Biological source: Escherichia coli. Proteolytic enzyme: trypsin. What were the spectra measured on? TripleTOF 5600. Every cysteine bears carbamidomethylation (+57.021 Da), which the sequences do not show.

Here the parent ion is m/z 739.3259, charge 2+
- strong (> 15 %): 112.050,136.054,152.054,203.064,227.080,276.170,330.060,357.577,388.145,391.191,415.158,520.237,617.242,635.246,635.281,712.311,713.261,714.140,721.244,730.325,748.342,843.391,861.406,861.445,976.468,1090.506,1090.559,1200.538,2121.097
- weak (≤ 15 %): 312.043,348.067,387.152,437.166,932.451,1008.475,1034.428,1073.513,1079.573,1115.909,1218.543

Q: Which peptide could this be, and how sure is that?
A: DSGQNDLIDEDTR
Confidence in the match: 99%
Alternatives: none

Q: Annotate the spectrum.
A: 276.170 y2 | 391.191 y3 | 520.237 y4 | 748.342 y6 | 861.445 y7 | 976.468 y8 | 1090.506 y9 | 1218.543 y10 | 203.064 b2 | 388.145 b4 | 843.391 b8 | 617.242 y5-H2O | 1200.538 y10-H2O | 713.261 b7-NH3 | 730.325 p-H2O++ | 415.158 internal GQND

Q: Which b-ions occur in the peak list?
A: b2, b4 and b8.

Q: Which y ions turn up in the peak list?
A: y2, y3, y4, y6, y7, y8, y9 and y10.